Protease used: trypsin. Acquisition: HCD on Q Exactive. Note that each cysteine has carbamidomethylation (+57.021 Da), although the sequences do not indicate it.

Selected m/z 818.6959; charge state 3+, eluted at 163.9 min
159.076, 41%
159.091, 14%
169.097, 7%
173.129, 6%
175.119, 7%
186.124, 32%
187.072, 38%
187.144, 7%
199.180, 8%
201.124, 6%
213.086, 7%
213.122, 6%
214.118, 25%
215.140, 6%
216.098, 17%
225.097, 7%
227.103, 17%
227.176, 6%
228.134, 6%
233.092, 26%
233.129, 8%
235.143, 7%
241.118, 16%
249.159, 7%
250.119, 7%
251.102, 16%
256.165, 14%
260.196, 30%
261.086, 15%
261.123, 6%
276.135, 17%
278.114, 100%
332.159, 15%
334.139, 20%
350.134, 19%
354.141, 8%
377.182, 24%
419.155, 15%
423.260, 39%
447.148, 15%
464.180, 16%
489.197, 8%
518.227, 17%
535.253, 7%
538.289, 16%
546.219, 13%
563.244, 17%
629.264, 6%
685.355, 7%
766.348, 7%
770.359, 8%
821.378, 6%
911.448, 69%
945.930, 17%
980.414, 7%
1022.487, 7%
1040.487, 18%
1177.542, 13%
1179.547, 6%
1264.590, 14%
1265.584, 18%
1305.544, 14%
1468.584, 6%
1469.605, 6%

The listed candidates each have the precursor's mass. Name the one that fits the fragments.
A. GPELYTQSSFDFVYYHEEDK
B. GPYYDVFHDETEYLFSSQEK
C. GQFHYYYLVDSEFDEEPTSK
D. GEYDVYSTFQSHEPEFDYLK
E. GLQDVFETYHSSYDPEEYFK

Final answer: D, GEYDVYSTFQSHEPEFDYLK. Count the b and y ions that match: 0 for A, 0 for B, 0 for C, 12 for D and 0 for E.

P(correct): 99%
Annotation: 911.448 y7 | 159.076 a2 | 423.260 y3 | 187.072 b2 | 260.196 y2 | 377.182 internal TFQ | 350.134 b3 | 1040.487 y8 | 1265.584 y10 isotope | 945.930 y15++ | 538.289 y4 | 447.148 b4-H2O | 1264.590 y10 | 546.219 b5-H2O | 1177.542 y9 | 354.141 internal SHE | 489.197 internal PEFD | 770.359 y12++ | 685.355 y5 | 1022.487 y8-H2O